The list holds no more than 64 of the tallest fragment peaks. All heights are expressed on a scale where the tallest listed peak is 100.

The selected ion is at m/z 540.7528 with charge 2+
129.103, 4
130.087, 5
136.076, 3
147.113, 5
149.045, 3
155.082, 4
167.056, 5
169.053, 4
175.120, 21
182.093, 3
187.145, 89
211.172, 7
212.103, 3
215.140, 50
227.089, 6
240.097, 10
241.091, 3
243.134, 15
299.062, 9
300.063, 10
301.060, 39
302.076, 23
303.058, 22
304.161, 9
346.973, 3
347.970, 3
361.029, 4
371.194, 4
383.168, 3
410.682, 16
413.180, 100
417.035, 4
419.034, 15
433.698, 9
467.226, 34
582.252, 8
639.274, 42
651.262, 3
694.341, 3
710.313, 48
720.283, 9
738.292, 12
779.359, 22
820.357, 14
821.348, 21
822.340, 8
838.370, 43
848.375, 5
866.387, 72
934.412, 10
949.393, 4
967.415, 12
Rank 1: LEQAGDYER [very high]
Mods: none | Chemical formula: C45H69N13O18 | Calculated mass: 1079.4884 Da | Mass error: +2.5 ppm | Share of listed intensity explained: 38% | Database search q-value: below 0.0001 | Protein: DNA polymerase III subunit chi (BruAb1_0709, Q57E50) | Residues: 96-104 | Measured neutral mass: 1079.491 Da
Assignments:
129.103, 4 ?
130.087, 5 ?
136.076, 3 Imm-Y
147.113, 5 ?
149.045, 3 ?
155.082, 4 ?
167.056, 5 ?
169.053, 4 ?
175.120, 21 y1
182.093, 3 ?
187.145, 89 ?
211.172, 7 ?
212.103, 3 ?
215.140, 50 a2
227.089, 6 ?
240.097, 10 ?
241.091, 3 ?
243.134, 15 b2
299.062, 9 ?
300.063, 10 ?
301.060, 39 ?
302.076, 23 ?
303.058, 22 ?
304.161, 9 y2
346.973, 3 ?
347.970, 3 ?
361.029, 4 ?
371.194, 4 b3
383.168, 3 ?
410.682, 16 y7-H2O²⁺
413.180, 100 ?
417.035, 4 ?
419.034, 15 ?
433.698, 9 ?
467.226, 34 y3
582.252, 8 y4
639.274, 42 y5
651.262, 3 ?
694.341, 3 ?
710.313, 48 y6
720.283, 9 ?
738.292, 12 ?
779.359, 22 ?
820.357, 14 y7-H2O
821.348, 21 y7-NH3
822.340, 8 ?
838.370, 43 y7
848.375, 5 ?
866.387, 72 ?
934.412, 10 ?
949.393, 4 ?
967.415, 12 y8

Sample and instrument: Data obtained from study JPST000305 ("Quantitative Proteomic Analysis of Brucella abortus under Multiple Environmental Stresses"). This sample is of Brucella abortus origin. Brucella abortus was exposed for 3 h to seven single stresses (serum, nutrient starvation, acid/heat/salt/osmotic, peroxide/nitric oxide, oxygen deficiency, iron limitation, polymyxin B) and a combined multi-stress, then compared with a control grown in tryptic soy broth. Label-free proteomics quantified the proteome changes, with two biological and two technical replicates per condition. Sample conditions: strain: 104-M; material: cells. Digested with trypsin. The data come from Q Exactive.